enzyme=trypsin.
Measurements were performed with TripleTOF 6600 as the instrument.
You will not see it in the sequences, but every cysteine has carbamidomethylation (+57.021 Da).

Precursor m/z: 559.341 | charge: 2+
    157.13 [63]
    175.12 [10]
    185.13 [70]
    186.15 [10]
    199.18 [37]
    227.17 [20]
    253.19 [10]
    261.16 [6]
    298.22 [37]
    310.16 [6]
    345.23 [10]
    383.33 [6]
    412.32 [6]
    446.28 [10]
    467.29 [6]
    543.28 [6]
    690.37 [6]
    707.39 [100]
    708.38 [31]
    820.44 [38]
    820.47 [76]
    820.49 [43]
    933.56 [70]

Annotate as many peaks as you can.
a2+ = 157.13, y1+ = 175.12, b2+ = 185.13, LF internal = 261.16, b3+ = 298.22, y3+ = 345.23, y4+ = 446.28, y8++ = 467.29, y5-NH3+ = 543.28, y6-NH3+ = 690.37, y6+ = 707.39, y6+ isotope = 708.38, y7+ = 820.47, y8+ = 933.56

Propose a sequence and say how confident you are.
AIILFNTGLR [near certain]

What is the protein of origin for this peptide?
GDSL esterase/lipase (VvCHDp001180_1, A0A438H072), residues 261 to 270 (shared; other genes: 1).

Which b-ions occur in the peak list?
b2 and b3.

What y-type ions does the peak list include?
y1, y3, y4, y6, y7 and y8.